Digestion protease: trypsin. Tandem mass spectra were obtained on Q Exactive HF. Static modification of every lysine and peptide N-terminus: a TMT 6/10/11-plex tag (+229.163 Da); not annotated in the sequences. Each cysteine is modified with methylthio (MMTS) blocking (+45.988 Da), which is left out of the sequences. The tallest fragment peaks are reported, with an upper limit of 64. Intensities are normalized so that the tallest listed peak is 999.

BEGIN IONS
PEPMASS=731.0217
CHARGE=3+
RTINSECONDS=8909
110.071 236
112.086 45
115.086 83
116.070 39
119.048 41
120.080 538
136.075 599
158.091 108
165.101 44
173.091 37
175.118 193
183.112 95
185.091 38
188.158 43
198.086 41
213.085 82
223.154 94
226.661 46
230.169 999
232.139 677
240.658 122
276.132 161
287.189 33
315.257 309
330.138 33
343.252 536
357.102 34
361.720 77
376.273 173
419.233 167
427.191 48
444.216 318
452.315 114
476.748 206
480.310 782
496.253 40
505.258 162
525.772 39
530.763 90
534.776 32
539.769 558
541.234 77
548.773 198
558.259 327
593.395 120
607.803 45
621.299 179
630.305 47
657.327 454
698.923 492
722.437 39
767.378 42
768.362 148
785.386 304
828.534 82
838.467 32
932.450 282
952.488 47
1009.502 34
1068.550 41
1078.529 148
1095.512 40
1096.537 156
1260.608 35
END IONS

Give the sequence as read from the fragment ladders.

Charge 3+ and m/z 731.0217 put the neutral mass of the precursor at 2190.043 Da.

y series from the C-terminal end, starting value H2O + H+ (19.018):
y1 175.118: +156.100 = R
y2 232.139: +57.021 = G
y4 444.216: +212.077 = possibly D + P (order not shown)
y5 558.259: +114.043 = N
y6 657.327: +99.068 = V
y7 785.386: +128.059 = Q
y8 932.450: +147.064 = F
y9 1095.512: +163.062 = Y
Delta mass, final y ion to intact peptide (MH+): 1095.54 = a gap that this step does not resolve

b fragments, read from the N-terminus, starting with one proton (1.007):
b1 343.252: +342.245 = L/I with the terminal +229.16
b2 480.310: +137.058 = H
b3 593.395: +113.085 = L/I
b4 722.437: +129.042 = E
b6 952.488: +230.051 = a gap consistent with D + D
b7 1009.502: +57.014 = G
b8 1096.537: +87.035 = S

Reading, N- to C-terminus: LHLE<gap 230.051>GSYFQVN<gap 212.077>GR (unresolved stretches are given as masses). Mass does not tell L from I, so L stands for either.

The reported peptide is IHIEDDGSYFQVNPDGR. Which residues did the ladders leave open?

DD accounts for the 230.051 gap (calc. 230.054).
PD accounts for the 212.077 gap (calc. 212.080).
Its calculated mass is 2190.054 Da, and the precursor gives 2190.043.

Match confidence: high
Fragment assignments: 175.118 y_1; 232.139 y_2; 444.216 y_4; 558.259 y_5; 657.327 y_6; 785.386 y_7; 932.450 y_8; 1095.512 y_9; 343.252 b_1; 480.310 b_2; 240.658 b_2^2; 593.395 b_3; 722.437 b_4; 361.720 b_4^2; 419.233 b_5^2; 952.488 b_6; 476.748 b_6^2; 1009.502 b_7; 505.258 b_7^2; 1096.537 b_8; 548.773 b_8^2; 630.305 b_9^2; 158.091 y_1-NH3; 330.138 y_3-NH3; 427.191 y_4-NH3; 541.234 y_5-NH3; 767.378 y_7-H2O; 768.362 y_7-NH3; 496.253 b_7-H2O^2; 1078.529 b_8-H2O; 539.769 b_8-H2O^2; 621.299 b_9-H2O^2; 315.257 a_1; 452.315 a_2; 1068.550 a_8; 185.091 PD-CO internal; 213.085 PD internal; 276.132 FQ internal; 110.071 immonium H; 112.086 immonium R-NH3; 120.080 immonium F; 136.075 immonium Y; 230.169 tag ion